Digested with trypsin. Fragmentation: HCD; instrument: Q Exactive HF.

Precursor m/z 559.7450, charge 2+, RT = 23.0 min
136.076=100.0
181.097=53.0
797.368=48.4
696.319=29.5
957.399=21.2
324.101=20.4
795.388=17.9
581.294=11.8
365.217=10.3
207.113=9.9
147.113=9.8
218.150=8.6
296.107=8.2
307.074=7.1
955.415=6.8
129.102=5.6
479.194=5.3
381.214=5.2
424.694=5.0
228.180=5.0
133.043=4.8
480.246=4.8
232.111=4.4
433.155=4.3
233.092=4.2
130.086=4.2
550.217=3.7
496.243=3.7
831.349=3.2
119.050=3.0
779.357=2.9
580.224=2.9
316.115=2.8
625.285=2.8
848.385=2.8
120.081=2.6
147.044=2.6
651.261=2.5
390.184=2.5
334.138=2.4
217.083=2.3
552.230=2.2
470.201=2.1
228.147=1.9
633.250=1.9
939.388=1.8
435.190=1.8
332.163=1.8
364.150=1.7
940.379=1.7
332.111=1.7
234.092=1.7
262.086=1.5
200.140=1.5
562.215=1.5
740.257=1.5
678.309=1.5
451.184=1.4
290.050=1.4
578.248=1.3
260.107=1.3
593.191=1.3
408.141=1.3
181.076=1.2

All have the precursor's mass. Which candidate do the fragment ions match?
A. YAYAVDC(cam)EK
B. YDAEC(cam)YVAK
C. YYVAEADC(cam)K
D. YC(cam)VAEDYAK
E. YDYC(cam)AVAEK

D, sequence YC(cam)VAEDYAK.

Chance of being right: 99%
Marked peaks:
* 129.102 = y1-H2O
* 130.086 = y1-NH3
* 133.043 = imm. C(cam)
* 136.076 = imm. Y
* 147.113 = y1
* 200.140 = y2-H2O
* 218.150 = y2
* 232.111 = internal C(cam)V-CO
* 260.107 = internal C(cam)V
* 296.107 = a2
* 316.115 = internal AED
* 324.101 = b2
* 381.214 = y3
* 408.141 = internal EDY
* 496.243 = y4
* 625.285 = y5
* 678.309 = y6-H2O
* 696.319 = y6
* 795.388 = y7
* 955.415 = y8
Looks chimeric with: YC(cam)TDTDFAK, 2+, precursor 560.73. Ions: y3 365.217, y4 480.246, y5 581.294, y7 797.368, y8 957.399